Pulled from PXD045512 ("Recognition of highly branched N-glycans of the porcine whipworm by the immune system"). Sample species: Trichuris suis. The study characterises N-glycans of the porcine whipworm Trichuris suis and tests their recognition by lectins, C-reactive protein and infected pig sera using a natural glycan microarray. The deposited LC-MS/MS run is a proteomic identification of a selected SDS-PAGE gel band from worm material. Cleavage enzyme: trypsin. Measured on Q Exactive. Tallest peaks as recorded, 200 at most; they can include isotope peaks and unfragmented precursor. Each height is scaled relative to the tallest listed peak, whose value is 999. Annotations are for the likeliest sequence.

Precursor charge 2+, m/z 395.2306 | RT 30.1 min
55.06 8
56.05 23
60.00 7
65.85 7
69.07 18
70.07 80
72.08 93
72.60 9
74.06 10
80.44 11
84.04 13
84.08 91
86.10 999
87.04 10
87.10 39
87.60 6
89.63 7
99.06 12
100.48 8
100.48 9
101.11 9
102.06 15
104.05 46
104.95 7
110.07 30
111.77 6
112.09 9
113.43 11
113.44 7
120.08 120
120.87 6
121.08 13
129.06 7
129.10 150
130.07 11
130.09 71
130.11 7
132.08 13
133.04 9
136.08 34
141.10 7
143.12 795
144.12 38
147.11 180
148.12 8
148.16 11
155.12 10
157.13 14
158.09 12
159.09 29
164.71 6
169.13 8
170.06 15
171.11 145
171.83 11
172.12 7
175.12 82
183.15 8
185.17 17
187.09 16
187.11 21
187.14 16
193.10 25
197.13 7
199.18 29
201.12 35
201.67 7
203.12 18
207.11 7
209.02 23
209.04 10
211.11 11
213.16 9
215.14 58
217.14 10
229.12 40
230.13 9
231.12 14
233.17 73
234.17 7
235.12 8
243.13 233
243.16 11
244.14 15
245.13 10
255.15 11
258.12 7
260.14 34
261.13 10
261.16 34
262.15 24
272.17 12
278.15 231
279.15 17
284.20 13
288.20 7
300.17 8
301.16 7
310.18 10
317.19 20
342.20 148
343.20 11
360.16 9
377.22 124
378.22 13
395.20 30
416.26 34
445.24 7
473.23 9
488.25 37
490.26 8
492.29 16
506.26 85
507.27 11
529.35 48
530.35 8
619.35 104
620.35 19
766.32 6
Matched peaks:
- 72.08: immonium V
- 84.04: immonium E-H2O
- 84.08: immonium K-NH3
- 86.10: immonium L/I
- 87.10: immonium L/I 13C
- 101.11: immonium K
- 102.06: immonium E
- 104.05: immonium M
- 129.10: y_1-H2O
- 130.09: y_1-NH3
- 130.11: y_1-H2O 13C
- 143.12: a_2
- 144.12: a_2 13C
- 147.11: y_1
- 148.12: y_1 13C
- 171.11: b_2
- 172.12: b_2 13C
- 201.12: int. EV-CO
- 203.12: int. VM-CO
- 211.11: int. EV-H2O
- 215.14: int. LE-CO
- 229.12: int. EV
- 231.12: int. VM
- 243.13: int. LE
- 244.14: int. LE 13C
- 260.14: y_2-H2O
- 261.13: y_2-NH3
- 278.15: y_2
- 279.15: y_2 13C
- 284.20: b_3
- 310.18: y_5^2
- 342.20: int. LEV
- 343.20: int. LEV 13C
- 360.16: int. EVM
- 377.22: y_3
- 378.22: y_3 13C
- 488.25: y_4-H2O
- 506.26: y_4
- 507.27: y_4 13C
- 619.35: y_5
- 620.35: y_5 13C
Best hit: GLLEVMK
Assignment confidence: 98%
Next best: none close
Modified residues: none | Calculated mass: 788.4466 Da | From protein: T-complex protein 1, zeta subunit (M513_00736, A0A085N6P5) | Position in protein: 29-35 | Protein's organism: Trichuris suis | Neutral mass: 788.447 Da | Residues whose order the peaks leave open: G1-L2